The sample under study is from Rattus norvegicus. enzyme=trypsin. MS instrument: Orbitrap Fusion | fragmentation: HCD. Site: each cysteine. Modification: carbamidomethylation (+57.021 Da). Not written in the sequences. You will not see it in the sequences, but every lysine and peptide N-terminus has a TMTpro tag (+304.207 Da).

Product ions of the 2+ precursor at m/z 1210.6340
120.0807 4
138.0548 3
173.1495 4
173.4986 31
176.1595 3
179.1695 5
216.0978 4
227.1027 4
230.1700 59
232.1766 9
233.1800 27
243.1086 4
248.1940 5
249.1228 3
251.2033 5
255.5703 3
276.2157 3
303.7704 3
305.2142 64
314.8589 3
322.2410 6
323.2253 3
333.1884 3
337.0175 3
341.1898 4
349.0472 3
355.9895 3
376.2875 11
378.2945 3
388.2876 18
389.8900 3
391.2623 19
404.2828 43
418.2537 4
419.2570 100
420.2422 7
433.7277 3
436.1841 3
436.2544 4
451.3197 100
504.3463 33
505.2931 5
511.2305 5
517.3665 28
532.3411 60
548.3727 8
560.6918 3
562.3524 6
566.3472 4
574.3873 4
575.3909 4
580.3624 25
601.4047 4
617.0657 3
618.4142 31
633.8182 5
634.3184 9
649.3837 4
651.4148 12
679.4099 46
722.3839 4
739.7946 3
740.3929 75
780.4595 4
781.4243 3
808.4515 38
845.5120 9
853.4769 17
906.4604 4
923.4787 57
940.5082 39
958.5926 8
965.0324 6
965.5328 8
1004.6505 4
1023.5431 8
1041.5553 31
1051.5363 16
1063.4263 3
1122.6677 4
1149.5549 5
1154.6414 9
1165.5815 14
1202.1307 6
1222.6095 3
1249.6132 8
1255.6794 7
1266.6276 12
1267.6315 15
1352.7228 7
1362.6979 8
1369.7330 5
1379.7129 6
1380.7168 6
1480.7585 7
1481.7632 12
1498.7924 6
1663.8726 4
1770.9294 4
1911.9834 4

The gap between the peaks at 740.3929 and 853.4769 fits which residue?
Gap 113.0840: leucine or isoleucine (L/I), residue mass 113.0841.

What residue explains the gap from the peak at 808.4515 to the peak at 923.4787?
The peaks are 115.0272 apart, matching aspartate (D) with residue mass 115.0269.

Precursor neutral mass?
Multiplying (m/z − 1.00728) by 2 gives a neutral mass of 2419.253 Da.

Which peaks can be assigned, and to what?
120.0807 (immonium F); 216.0978 (internal-NT); 243.1086 (internal-QN); 305.2142 (intact tag); 391.2623 (a1); 419.2570 (b1); 451.3197 (y1); 504.3463 (a2); 532.3411 (b2); 562.3524 (y2-H2O); 580.3624 (y2); 651.4148 (a3); 679.4099 (b3); 722.3839 (y3-H2O); 740.3929 (y3); 780.4595 (a4); 808.4515 (b4); 853.4769 (y4); 906.4604 (b5-NH3); 923.4787 (b5); 940.5082 (y5); 1023.5431 (y6-H2O); 1041.5553 (y6); 1051.5363 (b6); 1154.6414 (y7); 1165.5815 (b7); 1202.1307 (prec-NH3++); 1255.6794 (y8); 1266.6276 (b8); 1267.6315 (b8 isotope); 1369.7330 (y9); 1379.7129 (b9); 1380.7168 (b9 isotope); 1480.7585 (b10)

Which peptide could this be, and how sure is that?
1. NLFEDQNTLTSICEK | 99%

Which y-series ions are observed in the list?
y1, y2, y3, y4, y5, y6, y7, y8 and y9.

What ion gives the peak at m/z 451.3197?
m/z 451.3197 is y1: the last residue (K), charge 1+.